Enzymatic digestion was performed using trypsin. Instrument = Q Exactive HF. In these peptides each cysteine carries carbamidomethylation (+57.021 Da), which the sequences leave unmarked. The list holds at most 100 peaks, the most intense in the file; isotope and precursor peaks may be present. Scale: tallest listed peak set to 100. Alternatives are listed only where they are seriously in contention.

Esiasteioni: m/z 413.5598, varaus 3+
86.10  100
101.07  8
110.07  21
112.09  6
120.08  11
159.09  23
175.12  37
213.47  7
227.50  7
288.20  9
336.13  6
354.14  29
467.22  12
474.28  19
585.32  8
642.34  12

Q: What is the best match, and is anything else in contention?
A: SEHIIGQWLR (confident)

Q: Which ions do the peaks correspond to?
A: [(86.10, "L/I immonium"), (101.07, "Q immonium"), (110.07, "H immonium"), (112.09, "R-NH3 immonium"), (159.09, "W immonium"), (175.12, "y1"), (288.20, "y2"), (336.13, "b3-H2O"), (354.14, "b3"), (467.22, "b4"), (474.28, "y3"), (585.32, "y4-NH3"), (642.34, "y5-NH3")]

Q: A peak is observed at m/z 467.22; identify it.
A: What appears at m/z 467.22 is b4, namely the first 4 residues (SEHI), charge 1+.

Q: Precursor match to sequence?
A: Error +0.7 ppm vs. calculated m/z 413.5595.

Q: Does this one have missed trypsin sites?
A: Missed sites: 0.

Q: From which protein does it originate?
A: Aldo/keto reductase (PWF71_09635, A0AAJ5SJL3, Microbacterium maritypicum), residues 94 to 103; it is shared, with other genes numbering 1.